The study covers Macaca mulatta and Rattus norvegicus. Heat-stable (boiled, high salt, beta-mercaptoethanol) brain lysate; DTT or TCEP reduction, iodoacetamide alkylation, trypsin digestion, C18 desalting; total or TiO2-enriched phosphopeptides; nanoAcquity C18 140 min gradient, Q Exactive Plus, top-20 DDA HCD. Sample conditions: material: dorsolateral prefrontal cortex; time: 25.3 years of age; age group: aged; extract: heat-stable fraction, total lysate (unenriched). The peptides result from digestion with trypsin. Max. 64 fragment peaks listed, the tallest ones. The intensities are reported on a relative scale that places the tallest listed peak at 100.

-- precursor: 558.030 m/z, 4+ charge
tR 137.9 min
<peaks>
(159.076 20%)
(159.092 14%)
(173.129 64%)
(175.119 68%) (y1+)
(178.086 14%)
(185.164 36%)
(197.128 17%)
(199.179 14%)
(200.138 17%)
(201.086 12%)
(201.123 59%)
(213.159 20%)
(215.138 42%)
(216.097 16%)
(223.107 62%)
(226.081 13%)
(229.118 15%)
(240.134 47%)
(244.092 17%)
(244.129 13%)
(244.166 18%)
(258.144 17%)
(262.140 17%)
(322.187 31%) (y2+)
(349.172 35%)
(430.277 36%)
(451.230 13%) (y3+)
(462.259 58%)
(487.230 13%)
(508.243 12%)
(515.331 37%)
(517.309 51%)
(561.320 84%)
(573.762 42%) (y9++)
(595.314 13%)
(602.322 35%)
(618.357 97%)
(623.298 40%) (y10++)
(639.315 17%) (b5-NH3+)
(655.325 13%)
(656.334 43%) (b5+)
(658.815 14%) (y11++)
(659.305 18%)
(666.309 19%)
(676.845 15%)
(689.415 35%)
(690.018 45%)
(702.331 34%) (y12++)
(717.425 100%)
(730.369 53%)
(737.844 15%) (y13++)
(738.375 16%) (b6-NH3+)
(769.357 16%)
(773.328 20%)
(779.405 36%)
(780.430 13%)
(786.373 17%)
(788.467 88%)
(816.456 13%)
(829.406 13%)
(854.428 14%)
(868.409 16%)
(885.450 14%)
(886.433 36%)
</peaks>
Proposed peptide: QIREEVASAVSSSYRN[Deamidated]EFR
Reliability: very likely
Modified residues: deamidation on N16
Formula: C94H149N29O34
Calculated mass: 2228.0822 Da
Explained intensity: 17%
Measured neutral mass: 2228.091 Da